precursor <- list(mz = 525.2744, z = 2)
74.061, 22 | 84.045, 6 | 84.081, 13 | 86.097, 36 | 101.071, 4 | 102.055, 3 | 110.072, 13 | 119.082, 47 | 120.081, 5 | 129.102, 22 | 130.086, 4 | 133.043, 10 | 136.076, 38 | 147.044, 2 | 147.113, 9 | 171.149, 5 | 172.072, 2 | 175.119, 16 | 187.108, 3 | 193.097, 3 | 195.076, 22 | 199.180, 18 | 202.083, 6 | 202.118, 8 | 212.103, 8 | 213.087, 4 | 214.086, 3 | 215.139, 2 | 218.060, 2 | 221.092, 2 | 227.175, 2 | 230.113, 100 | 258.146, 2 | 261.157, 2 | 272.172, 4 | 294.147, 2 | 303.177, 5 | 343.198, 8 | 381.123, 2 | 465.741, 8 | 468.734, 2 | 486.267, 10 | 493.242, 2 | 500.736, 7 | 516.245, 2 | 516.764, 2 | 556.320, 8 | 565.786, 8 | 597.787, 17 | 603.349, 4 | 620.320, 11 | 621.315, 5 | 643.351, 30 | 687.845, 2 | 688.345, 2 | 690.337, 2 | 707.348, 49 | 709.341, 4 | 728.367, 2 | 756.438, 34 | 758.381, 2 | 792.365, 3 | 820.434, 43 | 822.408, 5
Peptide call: TQISGM[Oxidation]IQR (0.99)
Molecular formula: C42H76N14O15S
Calculated monoisotopic mass: 1048.5335 Da
Matched intensity: 55%
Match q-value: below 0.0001
Protein: 26S proteasome non-ATPase regulatory subunit 13 (A0A7M7QNS7)
Residues the ladder does not order: T1-Q2, G5-I7
Marked peaks: 74.061 a1 | 84.045 immonium Q-NH3 | 86.097 immonium L/I | 101.071 immonium Q | 175.119 y1 | 202.118 a2 | 212.103 b2-H2O | 213.087 b2-NH3 | 230.113 b2 | 258.146 int(ISG) | 303.177 y2 | 343.198 b3 | 465.741 y8-H2O^2+ | 516.764 prec-NH3^2+ | 556.320 y5-CH4SO | 620.320 y5 | 643.351 y6-CH4SO | 707.348 y6 | 756.438 y7-CH4SO | 820.434 y7

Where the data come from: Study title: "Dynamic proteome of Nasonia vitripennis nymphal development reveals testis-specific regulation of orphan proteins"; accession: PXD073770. The sample material stems from Nasonia vitripennis. Tissues crushed in liquid nitrogen, lysed in PBS with 0.1% SDS and protease inhibitors; 15 µg short-run SDS-PAGE, single band in-gel reduced, alkylated, trypsin-digested; label-free nanoLC-MS/MS on Q Exactive HF. The digest was prepared with trypsin. Instrument: Q Exactive HF.